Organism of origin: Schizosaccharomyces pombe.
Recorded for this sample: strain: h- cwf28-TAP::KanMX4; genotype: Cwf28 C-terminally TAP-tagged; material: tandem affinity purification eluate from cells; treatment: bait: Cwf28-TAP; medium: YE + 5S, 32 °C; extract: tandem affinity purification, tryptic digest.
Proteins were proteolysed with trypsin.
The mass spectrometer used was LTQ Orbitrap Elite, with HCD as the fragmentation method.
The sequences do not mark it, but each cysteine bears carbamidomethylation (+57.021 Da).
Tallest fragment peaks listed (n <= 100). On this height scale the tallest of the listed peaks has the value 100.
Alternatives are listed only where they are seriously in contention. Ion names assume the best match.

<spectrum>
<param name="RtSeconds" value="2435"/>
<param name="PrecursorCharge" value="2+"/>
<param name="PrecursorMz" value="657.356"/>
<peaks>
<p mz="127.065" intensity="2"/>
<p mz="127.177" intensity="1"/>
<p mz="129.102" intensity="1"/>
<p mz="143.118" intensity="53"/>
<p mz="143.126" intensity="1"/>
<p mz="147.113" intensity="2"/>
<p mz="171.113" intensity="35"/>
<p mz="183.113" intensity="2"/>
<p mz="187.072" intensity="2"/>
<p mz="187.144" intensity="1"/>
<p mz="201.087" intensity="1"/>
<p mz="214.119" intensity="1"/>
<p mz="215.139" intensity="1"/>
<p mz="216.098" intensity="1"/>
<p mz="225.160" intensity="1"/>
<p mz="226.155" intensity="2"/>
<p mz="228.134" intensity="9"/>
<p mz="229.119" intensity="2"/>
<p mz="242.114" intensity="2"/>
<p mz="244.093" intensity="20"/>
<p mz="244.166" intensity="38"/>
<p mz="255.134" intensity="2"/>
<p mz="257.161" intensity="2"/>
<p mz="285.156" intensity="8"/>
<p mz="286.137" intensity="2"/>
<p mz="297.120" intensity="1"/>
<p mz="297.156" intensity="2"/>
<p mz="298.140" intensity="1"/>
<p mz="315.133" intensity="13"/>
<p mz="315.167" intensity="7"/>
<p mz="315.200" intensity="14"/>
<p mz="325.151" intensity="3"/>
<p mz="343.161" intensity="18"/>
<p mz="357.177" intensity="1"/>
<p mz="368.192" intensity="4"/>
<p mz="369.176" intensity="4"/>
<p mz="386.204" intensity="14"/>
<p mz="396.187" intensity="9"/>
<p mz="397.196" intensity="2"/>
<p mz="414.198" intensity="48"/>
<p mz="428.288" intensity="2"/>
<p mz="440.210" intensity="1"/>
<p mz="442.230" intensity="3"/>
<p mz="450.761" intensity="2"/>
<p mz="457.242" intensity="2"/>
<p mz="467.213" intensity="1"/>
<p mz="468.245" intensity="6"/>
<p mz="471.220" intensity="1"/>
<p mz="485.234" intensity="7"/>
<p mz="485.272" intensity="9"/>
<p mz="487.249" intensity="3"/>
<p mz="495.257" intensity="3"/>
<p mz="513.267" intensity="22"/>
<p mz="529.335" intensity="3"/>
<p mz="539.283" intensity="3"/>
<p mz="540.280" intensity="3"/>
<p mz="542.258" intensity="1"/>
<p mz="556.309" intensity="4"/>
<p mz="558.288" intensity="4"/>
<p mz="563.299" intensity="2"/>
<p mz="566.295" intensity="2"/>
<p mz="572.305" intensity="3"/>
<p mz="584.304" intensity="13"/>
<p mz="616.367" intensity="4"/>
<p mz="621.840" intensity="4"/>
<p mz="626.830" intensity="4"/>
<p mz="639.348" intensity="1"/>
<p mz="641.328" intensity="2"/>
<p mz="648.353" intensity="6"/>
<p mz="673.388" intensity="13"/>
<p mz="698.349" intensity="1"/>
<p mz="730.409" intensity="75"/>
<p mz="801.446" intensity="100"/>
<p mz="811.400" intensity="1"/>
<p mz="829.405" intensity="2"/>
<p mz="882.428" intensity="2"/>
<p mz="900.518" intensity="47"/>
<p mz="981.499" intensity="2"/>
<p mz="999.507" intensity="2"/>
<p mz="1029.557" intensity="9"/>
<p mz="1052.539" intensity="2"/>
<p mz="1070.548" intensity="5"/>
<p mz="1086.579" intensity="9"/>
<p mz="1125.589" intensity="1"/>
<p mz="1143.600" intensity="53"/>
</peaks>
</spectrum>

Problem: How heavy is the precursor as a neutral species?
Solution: M = (m/z − 1.00728) × 2 = 1312.697 Da.

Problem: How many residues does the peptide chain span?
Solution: It has 15 residues.

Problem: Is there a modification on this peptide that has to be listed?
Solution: Modifications to report: none.

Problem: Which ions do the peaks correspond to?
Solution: 147.113 is y1 +K; 244.166 is y2 +P; 315.200 is y3 +A; 428.288 is y4 +L; 529.335 is y5 +T; 616.367 is y6 +S; 673.388 is y7 +G; 730.409 is y8 +G; 801.446 is y9 +A; 900.518 is y10 +V; 450.761 is y10²⁺; 1029.557 is y11 +E; 1086.579 is y12 +G; 1143.600 is y13 +G; 572.305 is y13²⁺; 621.840 is y14²⁺ +V; 171.113 is b2 +AV; 228.134 is b3 +G; 285.156 is b4 +G; 414.198 is b5 +E; 513.267 is b6 +V; 584.304 is b7 +A; 641.328 is b8 +G; 698.349 is b9 +G; 999.507 is b12 +STL; 1070.548 is b13 +A; 129.102 is y1-H2O; 226.155 is y2-H2O; 1125.589 is y13-H2O; 563.299 is y13-H2O²⁺; 396.187 is b5-H2O; 495.257 is b6-H2O; 566.295 is b7-H2O; 981.499 is b12-H2O; 1052.539 is b13-H2O; 143.118 is a2; 257.161 is a4; 386.204 is a5; 485.272 is a6; 556.309 is a7; 648.353 is parent-H2O²⁺; 187.072 is GE internal; 187.144 is TL-CO internal; 214.119 is VGG internal; 215.139 is TL internal; 229.119 is EV internal; 244.093 is GGE internal; 343.161 is VGGE internal; 357.177 is GEVA internal

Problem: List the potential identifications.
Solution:
* AVGGEVAGGSTLAPK - near certain

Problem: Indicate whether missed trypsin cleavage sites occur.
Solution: None were missed.